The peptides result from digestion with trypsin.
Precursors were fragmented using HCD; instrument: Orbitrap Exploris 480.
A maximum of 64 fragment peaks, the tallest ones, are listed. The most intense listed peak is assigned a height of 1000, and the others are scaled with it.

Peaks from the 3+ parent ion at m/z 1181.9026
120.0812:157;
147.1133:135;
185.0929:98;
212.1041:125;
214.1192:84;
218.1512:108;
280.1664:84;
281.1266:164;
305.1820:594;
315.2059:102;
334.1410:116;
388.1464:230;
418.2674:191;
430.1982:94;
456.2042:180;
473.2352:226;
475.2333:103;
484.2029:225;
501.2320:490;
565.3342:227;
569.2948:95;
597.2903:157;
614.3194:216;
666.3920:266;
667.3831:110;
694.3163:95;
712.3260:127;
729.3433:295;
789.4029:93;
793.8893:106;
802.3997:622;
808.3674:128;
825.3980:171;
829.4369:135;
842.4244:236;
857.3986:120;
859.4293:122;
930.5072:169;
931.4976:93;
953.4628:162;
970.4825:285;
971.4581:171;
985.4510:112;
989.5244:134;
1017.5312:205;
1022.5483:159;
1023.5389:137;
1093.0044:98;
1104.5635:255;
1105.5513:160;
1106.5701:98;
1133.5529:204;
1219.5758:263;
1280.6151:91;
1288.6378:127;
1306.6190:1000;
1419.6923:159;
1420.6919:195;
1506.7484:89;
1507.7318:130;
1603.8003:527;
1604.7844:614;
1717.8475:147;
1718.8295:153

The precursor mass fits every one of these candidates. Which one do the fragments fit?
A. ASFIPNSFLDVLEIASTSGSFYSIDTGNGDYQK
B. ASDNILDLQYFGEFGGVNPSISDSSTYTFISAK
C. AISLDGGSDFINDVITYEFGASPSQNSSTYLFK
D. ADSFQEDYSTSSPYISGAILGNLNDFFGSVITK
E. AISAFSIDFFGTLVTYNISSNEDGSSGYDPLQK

B

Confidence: 99%
Marked peaks:
ion	m/z
y1	147.1133
y2	218.1512
y3	305.1820
y4	418.2674
y5	565.3342
y6	666.3920
y7	829.4369
y8	930.5072
y9	1017.5312
y10	1104.5635
y11	1219.5758
y12	1306.6190
y13	1419.6923
y14	1506.7484
y15	1603.8003
y15^2	802.3997
y16	1717.8475
y16^2	859.4293
b4	388.1464
b5	501.2320
b6	614.3194
b7	729.3433
b8	842.4244
b9	970.4825
b10	1133.5529
b11	1280.6151
y15-NH3^2	793.8893
b5-NH3	484.2029
b6-NH3	597.2903
b7-NH3	712.3260
b8-NH3	825.3980
b9-NH3	953.4628
a5	473.2352
a10	1105.5513
int. PS	185.0929
int. NP	212.1041
int. VN	214.1192
int. FGE	334.1410
int. SDNI	430.1982
immonium F	120.0812
y13 13C	1420.6919